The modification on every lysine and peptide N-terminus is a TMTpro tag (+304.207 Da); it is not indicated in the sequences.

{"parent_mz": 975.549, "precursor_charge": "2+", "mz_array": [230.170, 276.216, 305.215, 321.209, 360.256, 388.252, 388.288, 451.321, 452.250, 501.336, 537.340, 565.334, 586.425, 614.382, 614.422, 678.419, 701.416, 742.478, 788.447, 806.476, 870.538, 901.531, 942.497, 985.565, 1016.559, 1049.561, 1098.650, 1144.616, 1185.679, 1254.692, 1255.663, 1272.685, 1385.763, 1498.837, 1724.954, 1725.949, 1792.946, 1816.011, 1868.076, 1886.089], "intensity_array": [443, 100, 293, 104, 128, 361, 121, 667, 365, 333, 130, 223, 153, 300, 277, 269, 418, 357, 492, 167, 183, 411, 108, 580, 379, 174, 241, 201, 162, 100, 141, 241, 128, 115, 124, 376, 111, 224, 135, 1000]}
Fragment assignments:
  305.22 tag ion
  451.32 y1
  452.25 b1
  501.34 b2-CH4SO
  537.34 a2
  565.33 b2
  614.38 y2
  614.42 b3-CH4SO
  678.42 b3
  701.42 y3
  742.48 b4-CH4SO
  788.45 y4
  806.48 b4
  870.54 b5-CH4SO
  901.53 y5
  985.57 b6-CH4SO
  1016.56 y6
  1049.56 b6
  1098.65 b7-CH4SO
  1144.62 y7
  1185.68 b8-CH4SO
  1272.69 y8
  1385.76 y9
  1498.84 y10
Proposed sequence: M[Oxidation]LLQQDLSSYK (0.99)
PTMs: oxidation on M1
Formula: C74[13C]14H146N16[15N]4O26S
Calculated monoisotopic mass: 1949.0789 Da
Backbone bonds with an ion: 10 of 10
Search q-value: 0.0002
Protein: Acyl-coenzyme A synthetase ACSM2, mitochondrial (Acsm2, Q8K0L3)
Protein positions: 318-328
Organism: Mus musculus
Measured neutral mass: 1949.083 Da
Residues the ladder does not order: none

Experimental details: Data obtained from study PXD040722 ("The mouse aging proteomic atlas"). Sample origin: Mus musculus. Sample conditions: strain: C57BL/6J; genotype: wild type; mixed in run: ages 6, 15, 24 and 30 months. Digestion protease: trypsin. The data come from Orbitrap Fusion Lumos.